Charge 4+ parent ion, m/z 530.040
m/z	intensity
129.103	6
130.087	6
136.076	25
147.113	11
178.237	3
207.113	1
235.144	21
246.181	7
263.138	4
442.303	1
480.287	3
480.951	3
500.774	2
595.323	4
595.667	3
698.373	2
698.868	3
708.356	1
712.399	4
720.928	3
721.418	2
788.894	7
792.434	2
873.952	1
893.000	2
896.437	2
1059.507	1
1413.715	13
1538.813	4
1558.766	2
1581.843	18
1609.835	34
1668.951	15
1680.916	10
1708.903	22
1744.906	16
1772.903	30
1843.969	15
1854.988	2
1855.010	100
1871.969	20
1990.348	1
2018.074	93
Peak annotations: y16 (1855.01) | y17 (2018.07) | b15 (1772.90) | Y immonium (136.08) | a2 (235.14) | b16 (1871.97) | a15 (1744.91) | a16 (1843.97) | y14 (1668.95) | y1 (147.11) | y2 (246.18) | y1-H2O (129.10) | y1-NH3 (130.09) | b2 (263.14) | y15^3+ (595.32) | y8^2+ (480.29) | y12^3+ (480.95) | y12^2+ (720.93) | y4 (442.30)
Candidate: VYADLDRPLDRYPTPVVK (99%)
PTMs: none
Theoretical neutral mass: 2116.1317 Da
Share of listed intensity explained: 73%
Bond coverage: 10 of 17
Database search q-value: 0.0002
Taxon: Trichoplusia ni

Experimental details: The study's record names Spodoptera frugiperda and Trichoplusia ni. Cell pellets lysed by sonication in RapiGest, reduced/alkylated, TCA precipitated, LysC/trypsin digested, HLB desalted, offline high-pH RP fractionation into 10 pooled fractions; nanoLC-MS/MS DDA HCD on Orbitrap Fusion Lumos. Conditions of this sample: strain: High Five; material: cells; extract: tryptic peptides, high pH reversed-phase prefractionated; method: MaxQuant Andromeda peak list, HCD FTMS. Protease used: trypsin. Note that fragments of known charge are reported as if singly charged.